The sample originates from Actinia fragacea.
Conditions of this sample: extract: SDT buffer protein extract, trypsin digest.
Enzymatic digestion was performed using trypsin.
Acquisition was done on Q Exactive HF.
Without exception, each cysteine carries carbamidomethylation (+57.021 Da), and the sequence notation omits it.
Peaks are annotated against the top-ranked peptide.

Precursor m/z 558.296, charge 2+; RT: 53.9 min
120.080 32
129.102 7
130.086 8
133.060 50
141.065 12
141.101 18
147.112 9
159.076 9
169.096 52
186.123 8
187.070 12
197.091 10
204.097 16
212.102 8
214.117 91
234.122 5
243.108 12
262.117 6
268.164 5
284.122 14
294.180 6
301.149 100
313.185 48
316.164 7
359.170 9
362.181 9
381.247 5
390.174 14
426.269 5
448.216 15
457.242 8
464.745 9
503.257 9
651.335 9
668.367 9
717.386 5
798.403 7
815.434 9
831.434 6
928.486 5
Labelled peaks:
y1 +N 133.06
y2 +A 204.10
y3 +P 301.15
y4 +F 448.22
b2 +VN 214.12
b3 +V 313.19
b4 +I 426.27
b7 +GAN 668.37
b8 +F 815.43
y2-NH3 187.07
y3-NH3 284.12
b2-NH3 197.09
b8-NH3 798.40
a2 186.12
internal PA-CO 141.10
internal PA 169.10
internal NF-CO 234.12
internal GAN 243.11
internal NF 262.12
internal FPA 316.16
internal NFP 359.17
internal GANF 390.17
Imm-F 120.08
Best match: VNVIGANFPAN (99%)
Modifications: none
Formula: C50H78N14O15
Matched intensity: 81%
Cleavages seen: 7 of 10
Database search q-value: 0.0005
Specificity: one end was not made by the enzyme